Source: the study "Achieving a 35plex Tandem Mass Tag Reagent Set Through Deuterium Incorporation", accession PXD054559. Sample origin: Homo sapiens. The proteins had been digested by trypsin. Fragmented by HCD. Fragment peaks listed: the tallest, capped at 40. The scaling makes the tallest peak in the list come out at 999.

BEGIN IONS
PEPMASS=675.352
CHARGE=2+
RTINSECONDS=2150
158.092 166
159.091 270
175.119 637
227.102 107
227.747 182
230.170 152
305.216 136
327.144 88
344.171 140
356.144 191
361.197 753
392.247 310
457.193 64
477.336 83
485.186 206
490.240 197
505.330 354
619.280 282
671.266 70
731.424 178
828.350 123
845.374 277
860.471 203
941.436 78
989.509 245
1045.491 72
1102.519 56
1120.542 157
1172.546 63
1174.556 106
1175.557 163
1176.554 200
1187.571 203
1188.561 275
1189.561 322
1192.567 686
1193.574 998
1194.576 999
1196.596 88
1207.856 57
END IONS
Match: (+304.21)-SLPEEEWR (99%)
Monoisotopic mass: 1348.6948 Da
Intensity explained: 50%
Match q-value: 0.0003
Organism: Homo sapiens
Measured neutral mass: 1348.689 Da
Residues whose order the peaks leave open: P3-E4
Peak assignments: 361.20 y2, 175.12 y1, 505.33 b2, 392.25 b1, 619.28 y4, 845.37 y6, 159.09 immonium W, 989.51 b6, 485.19 internal PEEE, 860.47 b5, 490.24 y3, 356.14 internal PEE, 731.42 b4, 158.09 y1-17, 344.17 y2-17, 305.22 whole tag, 828.35 y6-17, 227.10 internal PE, 477.34 a2, 941.44 y7-17, 671.27 internal PEEEW